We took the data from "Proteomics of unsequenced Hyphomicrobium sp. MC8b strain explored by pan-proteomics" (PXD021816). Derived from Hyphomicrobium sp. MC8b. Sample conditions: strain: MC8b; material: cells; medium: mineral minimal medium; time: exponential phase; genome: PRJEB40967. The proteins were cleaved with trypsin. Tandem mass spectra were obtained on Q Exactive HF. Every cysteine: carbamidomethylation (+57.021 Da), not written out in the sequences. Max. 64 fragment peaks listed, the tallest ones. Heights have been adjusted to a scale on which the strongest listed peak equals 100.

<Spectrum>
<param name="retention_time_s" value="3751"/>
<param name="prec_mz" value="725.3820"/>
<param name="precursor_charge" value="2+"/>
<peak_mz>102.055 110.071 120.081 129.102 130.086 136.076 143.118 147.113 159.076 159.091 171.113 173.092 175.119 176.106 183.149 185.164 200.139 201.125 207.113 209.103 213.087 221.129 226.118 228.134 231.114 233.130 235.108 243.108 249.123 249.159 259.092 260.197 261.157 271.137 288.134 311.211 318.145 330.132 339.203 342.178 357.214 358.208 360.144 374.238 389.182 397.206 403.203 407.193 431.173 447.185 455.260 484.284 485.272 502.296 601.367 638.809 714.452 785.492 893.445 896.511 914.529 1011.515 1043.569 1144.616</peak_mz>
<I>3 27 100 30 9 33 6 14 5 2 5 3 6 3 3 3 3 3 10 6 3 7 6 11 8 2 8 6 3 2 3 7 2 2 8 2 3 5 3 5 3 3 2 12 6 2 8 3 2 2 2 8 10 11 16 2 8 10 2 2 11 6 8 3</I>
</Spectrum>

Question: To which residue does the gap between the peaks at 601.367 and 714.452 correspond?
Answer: Delta = 113.085; match: leucine or isoleucine (L/I) (residue mass 113.084).

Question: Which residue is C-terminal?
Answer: Lysine [K].

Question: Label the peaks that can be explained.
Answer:
immonium E: 102.055
immonium F: 120.081
y(1)-H2O: 129.102
y(1)-NH3: 130.086
y(1): 147.113
b(2): 159.076
int(VQ-CO): 200.139
int(SF-CO): 207.113
int(FT-CO): 221.129
int(VQ): 228.134
int(FT-H2O): 231.114
int(SF): 235.108
int(QN): 243.108
int(FT): 249.123
int(EE): 259.092
y(2): 260.197
b(3)-H2O: 288.134
int(EEA): 330.132
int(VQN): 342.178
y(3)-NH3: 357.214
y(3): 374.238
b(4)-H2O: 389.182
b(4): 407.193
int(LVQN): 455.260
y(4)-H2O: 484.284
y(4)-NH3: 485.272
y(4): 502.296
y(5): 601.367
y(6): 714.452
y(7): 785.492
y(8): 914.529
y(9): 1043.569
y(10): 1144.616

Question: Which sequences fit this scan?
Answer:
#1 ASFTEEALVQNIK (prob. 0.99)